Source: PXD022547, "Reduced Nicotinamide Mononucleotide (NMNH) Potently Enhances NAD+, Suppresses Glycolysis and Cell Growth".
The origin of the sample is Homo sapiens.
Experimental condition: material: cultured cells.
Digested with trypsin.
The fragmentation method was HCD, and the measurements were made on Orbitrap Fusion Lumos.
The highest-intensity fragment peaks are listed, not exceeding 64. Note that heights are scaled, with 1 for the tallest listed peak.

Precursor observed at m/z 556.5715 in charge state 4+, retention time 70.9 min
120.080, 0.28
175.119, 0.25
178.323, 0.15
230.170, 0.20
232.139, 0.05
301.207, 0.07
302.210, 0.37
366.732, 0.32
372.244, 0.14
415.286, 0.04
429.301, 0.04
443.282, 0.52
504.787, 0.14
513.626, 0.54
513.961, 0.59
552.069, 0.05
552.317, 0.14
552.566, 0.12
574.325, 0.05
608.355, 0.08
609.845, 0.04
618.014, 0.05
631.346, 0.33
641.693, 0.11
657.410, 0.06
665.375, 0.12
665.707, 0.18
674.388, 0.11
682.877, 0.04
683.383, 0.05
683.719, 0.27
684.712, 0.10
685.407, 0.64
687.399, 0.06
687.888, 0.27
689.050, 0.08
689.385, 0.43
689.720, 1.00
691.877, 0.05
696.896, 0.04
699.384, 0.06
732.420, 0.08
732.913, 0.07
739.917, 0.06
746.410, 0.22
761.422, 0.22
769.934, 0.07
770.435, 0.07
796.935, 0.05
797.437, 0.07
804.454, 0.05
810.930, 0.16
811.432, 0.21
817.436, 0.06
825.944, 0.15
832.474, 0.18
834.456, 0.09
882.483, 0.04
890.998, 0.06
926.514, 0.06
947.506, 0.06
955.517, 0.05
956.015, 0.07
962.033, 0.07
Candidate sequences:
  [TMT6plex]-AAALEFLNRFEEAK[TMT6plex]R (prob. 99%)
Modifications: a TMT 6/10/11-plex tag on the N-terminus and a TMT 6/10/11-plex tag on K14
Molecular formula: C95[13C]8H165N25[15N]2O27
Theoretical neutral mass: 2222.2577 Da
From protein: Stress-induced-phosphoprotein 1 (STIP1, P31948)
Position in protein: 79-93
Taxon: Homo sapiens
Precursor neutral mass: 2222.257 Da
Order taken from the database: L7-R9, F10-E11, A13-K14
Peak assignments:
m/z 685.407: b5
m/z 513.961: y10 3+ isotope
m/z 513.626: y10 3+
m/z 443.282: b3
m/z 302.210: y3 2+
m/z 631.346: y8-NH3 2+
m/z 366.732: y4 2+
m/z 120.080: immonium F
m/z 687.888: y9-NH3 2+
m/z 683.719: b14 3+
m/z 175.119: y1
m/z 761.422: y10-NH3 2+
m/z 746.410: b11 2+
m/z 811.432: b12 2+ isotope
m/z 230.170: whole tag
m/z 832.474: b6
m/z 810.930: b12 2+
m/z 825.944: y11-NH3 2+
m/z 504.787: y6 2+
m/z 552.317: precursor-NH3 4+
m/z 372.244: b2
m/z 552.566: precursor-NH3 4+ isotope
m/z 641.693: y14 3+
m/z 834.456: y11 2+
m/z 608.355: b9 2+
m/z 770.435: y10 2+ isotope
m/z 301.207: b1
m/z 769.934: y10 2+
m/z 962.033: y14 2+
m/z 890.998: y12 2+
m/z 926.514: y13 2+
m/z 657.410: a5
m/z 687.399: y9-H2O 2+
m/z 618.014: y13 3+
m/z 552.069: precursor-H2O 4+
m/z 574.325: y7-NH3 2+
m/z 415.286: a3
m/z 429.301: AK[TMT6plex] internal
m/z 882.483: y12-NH3 2+